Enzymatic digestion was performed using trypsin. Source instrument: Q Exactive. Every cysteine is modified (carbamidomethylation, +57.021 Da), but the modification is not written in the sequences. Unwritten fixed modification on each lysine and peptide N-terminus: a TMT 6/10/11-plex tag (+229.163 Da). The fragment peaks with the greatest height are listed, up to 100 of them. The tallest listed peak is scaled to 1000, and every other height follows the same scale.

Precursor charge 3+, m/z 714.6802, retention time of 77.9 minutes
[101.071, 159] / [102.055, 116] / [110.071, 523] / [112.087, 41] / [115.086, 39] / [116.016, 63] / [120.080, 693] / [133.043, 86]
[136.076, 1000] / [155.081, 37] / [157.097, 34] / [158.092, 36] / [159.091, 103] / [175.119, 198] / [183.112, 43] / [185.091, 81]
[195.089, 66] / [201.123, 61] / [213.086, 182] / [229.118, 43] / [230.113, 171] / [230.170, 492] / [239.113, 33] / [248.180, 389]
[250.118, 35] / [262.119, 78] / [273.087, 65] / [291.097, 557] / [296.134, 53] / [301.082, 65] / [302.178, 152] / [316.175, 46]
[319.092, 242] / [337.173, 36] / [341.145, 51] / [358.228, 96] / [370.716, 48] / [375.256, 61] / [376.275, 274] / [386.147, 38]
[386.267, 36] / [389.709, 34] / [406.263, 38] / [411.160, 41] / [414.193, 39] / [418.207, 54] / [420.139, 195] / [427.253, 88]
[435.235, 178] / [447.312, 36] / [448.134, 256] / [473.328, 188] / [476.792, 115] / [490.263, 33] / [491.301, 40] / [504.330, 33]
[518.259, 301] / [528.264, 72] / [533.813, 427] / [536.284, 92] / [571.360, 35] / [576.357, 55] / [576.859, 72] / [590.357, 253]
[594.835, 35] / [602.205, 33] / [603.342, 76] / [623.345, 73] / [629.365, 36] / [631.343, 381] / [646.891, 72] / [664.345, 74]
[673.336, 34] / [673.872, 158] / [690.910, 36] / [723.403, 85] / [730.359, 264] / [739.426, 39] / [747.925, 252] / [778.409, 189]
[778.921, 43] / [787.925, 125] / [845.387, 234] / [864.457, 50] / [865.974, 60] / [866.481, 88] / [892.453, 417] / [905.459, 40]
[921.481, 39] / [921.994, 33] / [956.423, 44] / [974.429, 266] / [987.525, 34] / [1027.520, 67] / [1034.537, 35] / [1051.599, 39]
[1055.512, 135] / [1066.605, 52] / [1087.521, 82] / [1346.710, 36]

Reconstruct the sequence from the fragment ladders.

The neutral mass of the precursor (m/z 714.6802, 3+) is 2141.019 Da.

From a start of water plus a proton (19.018), the y ions read from the C-terminal end:
y1 175.119: +156.101 = R
y3 435.235: +260.116 = a gap that fits L/I + M(+15.99), or P + Y (order open)
y4 536.284: +101.049 = T
y5 673.336: +137.052 = H
y6 730.359: +57.023 = G
y7 845.387: +115.028 = perhaps D
y8 974.429: +129.042 = E
y9 1087.521: +113.092 = L/I
Step from the final y ion to the whole peptide (MH+): 1054.51 = an unassigned stretch

b series, reading in from the N-terminus, initial value a proton (1.007):
b1 358.228: +357.221 = Q with the terminal +229.16
b2 518.259: +160.031 = C(+57.02)
b3 631.343: +113.084 = L/I
b4 778.409: +147.066 = F
b5 892.453: +114.044 = N
b6 1055.512: +163.059 = Y

Putting the steps together: QCLFNYLE[115.028 Da]GHT[260.116 Da]R. This is not a full sequence. I and L are not distinguished.

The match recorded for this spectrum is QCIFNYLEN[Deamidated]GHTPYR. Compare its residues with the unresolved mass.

Gap 115.028 -> N[Deamidated] (115.027)
Gap 260.116 -> PY (260.116)
Total: 2141.020 Da calculated, 2141.019 Da from the precursor.

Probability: 99%
Peak identities: imm Q at 101.071, imm E at 102.055, imm H at 110.071, imm R-NH3 at 112.087, imm F at 120.080, imm C(cam) at 133.043, imm Y at 136.076, y1-NH3 at 158.092, y1 at 175.119, int GH at 195.089, intact tag at 230.170, int HT at 239.113, int FN at 262.119, int GHT at 296.134, y5^2 at 337.173, b1 at 358.228, int N[Deamidated]GHT at 411.160, y7-H2O^2 at 414.193, y3-NH3 at 418.207, y3 at 435.235, a2 at 490.263, b2 at 518.259, y4 at 536.284, a3 at 603.342, b3 at 631.343, y5 at 673.336, y6 at 730.359, b4 at 778.409, y7 at 845.387, a5 at 864.457, b5 at 892.453, y8-H2O at 956.423, y8 at 974.429, a6 at 1027.520, b6 at 1055.512, y9 at 1087.521